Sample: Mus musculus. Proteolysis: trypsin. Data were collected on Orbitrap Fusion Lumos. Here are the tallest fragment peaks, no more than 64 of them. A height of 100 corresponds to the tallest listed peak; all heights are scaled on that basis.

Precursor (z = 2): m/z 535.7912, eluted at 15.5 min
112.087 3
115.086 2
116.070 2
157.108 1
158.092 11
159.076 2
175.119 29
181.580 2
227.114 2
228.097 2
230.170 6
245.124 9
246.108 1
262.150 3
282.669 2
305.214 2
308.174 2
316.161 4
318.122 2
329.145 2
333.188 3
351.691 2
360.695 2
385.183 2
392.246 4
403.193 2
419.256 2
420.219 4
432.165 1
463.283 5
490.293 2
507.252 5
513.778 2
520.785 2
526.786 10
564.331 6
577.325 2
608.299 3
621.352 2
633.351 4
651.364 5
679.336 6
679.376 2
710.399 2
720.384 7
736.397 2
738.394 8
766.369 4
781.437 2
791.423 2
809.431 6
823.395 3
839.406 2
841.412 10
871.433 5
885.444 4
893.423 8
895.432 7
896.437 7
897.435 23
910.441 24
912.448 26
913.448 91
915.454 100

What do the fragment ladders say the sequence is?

Precursor record: m/z 535.7912 | charge 2+ | neutral mass 1069.568 Da.

Series: y; read from: C-terminus; start: water plus a proton (19.018):
y1 175.119: +156.101 = R
y2 262.150: +87.031 = S
y3 333.188: +71.038 = A
y4 420.219: +87.031 = S
y5 507.252: +87.033 = S
y6 608.299: +101.047 = T
y7 679.336: +71.037 = A
Step from the last y ion to MH+: 391.24 = S with the terminal +304.21

b series, N-terminal residue first, counted from a proton (1.007):
b1 392.246: +391.239 = S with the terminal +304.21
b2 463.283: +71.037 = A
b3 564.331: +101.048 = T
b4 651.364: +87.033 = S
b5 738.394: +87.030 = S
b6 809.431: +71.037 = A
Mass difference, last b ion to MH+ minus H2O: 243.13 = a gap, perhaps R + S

The match is [+304.2071]-SATSSASR (calculated mass 1069.569 Da).

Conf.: 0.99
Labelled peaks: 175.119 y1; 158.092 y1-NH3; 526.786 precursor-H2O^2+; 245.124 y2-NH3; 738.394 b5; 720.384 b5-H2O; 809.431 b6; 679.336 y7; 564.331 b3; 651.364 b4; 507.252 y5; 463.283 b2; 316.161 y3-NH3; 392.246 b1; 633.351 b4-H2O; 420.219 y4; 112.087 imm. R-NH3; 262.150 y2; 333.188 y3; 608.299 y6; 781.437 a6; 305.214 cleaved tag; 710.399 a5; 791.423 b6-H2O; 403.193 y4-NH3; 228.097 SSA-H2O internal; 157.108 y1-H2O; 246.108 SSA internal